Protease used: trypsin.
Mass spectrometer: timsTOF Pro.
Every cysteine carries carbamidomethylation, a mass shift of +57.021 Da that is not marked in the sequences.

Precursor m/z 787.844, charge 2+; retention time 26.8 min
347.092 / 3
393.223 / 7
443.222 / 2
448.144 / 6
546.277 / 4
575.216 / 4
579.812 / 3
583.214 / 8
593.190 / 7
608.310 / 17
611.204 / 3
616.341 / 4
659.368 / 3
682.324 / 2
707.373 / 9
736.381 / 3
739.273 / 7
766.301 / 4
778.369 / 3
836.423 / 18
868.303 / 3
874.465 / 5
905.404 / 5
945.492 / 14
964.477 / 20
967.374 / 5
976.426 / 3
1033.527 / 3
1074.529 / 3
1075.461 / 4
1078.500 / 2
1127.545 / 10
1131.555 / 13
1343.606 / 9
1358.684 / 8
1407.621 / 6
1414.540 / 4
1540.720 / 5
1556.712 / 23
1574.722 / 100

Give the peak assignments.
393.223 y3, 448.144 b4, 583.214 a5, 593.190 b5-H2O, 608.310 y5, 611.204 b5, 707.373 y6, 739.273 b6, 836.423 y7, 868.303 b7, 964.477 y8, 967.374 b8, 1127.545 y9, 1343.606 y11

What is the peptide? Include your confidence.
{"ACDTYQEVSQAFR": 0.99}

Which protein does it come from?
Ubiquitin interaction motif protein (PDIGIT_LOCUS6448, A0A9W4XLZ1), residues 508 to 520.

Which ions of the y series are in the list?
y3, y5, y6, y7, y8, y9 and y11.

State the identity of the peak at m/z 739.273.
That's b6 at m/z 739.273, in other words the first 6 residues (ACDTYQ), charge 1+.